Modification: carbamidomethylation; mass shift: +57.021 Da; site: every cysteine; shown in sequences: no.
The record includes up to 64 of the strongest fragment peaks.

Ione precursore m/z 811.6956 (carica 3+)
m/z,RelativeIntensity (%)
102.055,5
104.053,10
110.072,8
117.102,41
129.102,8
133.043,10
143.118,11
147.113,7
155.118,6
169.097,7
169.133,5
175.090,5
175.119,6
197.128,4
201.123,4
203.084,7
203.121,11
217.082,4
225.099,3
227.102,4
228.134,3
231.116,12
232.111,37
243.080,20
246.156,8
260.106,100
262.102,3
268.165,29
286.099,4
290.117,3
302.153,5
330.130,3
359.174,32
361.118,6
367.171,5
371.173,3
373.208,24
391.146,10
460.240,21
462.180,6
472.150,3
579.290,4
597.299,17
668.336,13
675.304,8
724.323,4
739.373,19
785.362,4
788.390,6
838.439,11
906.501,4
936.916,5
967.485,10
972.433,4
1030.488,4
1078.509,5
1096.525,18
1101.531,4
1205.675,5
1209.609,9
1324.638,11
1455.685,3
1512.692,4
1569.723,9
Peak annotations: y1 +K = 147.11 | y3 +PE = 373.21 | y4 +S = 460.24 | y5 +H = 597.30 | y6 +A = 668.34 | y7 +A = 739.37 | y8 +V = 838.44 | y9 +E = 967.49 | y10 +E = 1096.53 | y11 +I = 1209.61 | y12 +D = 1324.64 | y13 +M = 1455.69 | y14 +G = 1512.69 | y15 +G = 1569.72 | y15 2+ = 785.36 | y18 2+ +SSE = 936.92 | y19 2+ +A = 972.43 | b2 +VC = 260.11 | b3 +V = 359.17 | y1-H2O = 129.10 | y5-H2O = 579.29 | y10-H2O = 1078.51 | a2 = 232.11 | MA-CO internal = 175.09 | MA internal = 203.08 | VM-CO internal = 203.12 | SE internal = 217.08 | HS internal = 225.10 | PE internal = 227.10 | VM internal = 231.12 | MAS internal = 290.12 | VMA internal = 302.15 | GGMD internal = 361.12 | AAHS internal = 367.17 | CVM internal = 391.15 | CVMA internal = 462.18 | imm(E) = 102.06 | imm(M) = 104.05 | imm(H) = 110.07 | imm(C(cam)) = 133.04
Leading candidate: VCVMASSEGGMDIEEVAAHSPEK
P(correct): 0.99
PTMs: only the fixed ones
Formula: C99H161N27O38S3
Theoretical neutral mass: 2432.0658 Da
Intensity explained: 71%
Source protein: Succinate--CoA ligase [ADP-forming] subunit beta (sucC, Q7WKM5)
Protein positions: 121-143
Protein's organism: Bordetella bronchiseptica
Likely also present: KPENQPLVVDDVANQIEQGDAR (3+, m/z 812.41): y1 = 175.12 | y2 = 246.16 | y6 = 675.30 | y7 = 788.39 | b8 = 906.50 | y9 = 1030.49 | y10 = 1101.53

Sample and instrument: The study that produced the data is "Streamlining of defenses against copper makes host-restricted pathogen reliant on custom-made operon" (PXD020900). Sample species: Bordetella bronchiseptica. Digestion of the proteins employed trypsin. Tandem mass spectra were obtained on Q Exactive.